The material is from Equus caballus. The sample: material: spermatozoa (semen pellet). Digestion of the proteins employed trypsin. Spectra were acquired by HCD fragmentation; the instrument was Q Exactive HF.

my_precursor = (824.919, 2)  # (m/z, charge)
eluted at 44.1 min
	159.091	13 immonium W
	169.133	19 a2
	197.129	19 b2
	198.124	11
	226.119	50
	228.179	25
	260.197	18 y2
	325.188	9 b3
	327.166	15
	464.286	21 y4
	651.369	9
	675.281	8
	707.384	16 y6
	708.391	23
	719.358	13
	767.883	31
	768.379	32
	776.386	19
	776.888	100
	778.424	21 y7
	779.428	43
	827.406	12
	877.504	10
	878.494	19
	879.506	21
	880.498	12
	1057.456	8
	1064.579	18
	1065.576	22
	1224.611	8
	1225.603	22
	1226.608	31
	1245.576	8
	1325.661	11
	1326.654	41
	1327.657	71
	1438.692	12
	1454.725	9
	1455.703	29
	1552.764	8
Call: VPQTC(cam)WVAGWGFLK 0.99
Molecular formula: C79H113N19O18S; Calculated monoisotopic mass: 1647.8232 Da; Source protein: Acrosin (ACR, F6ZRT9); Taxon: Equus caballus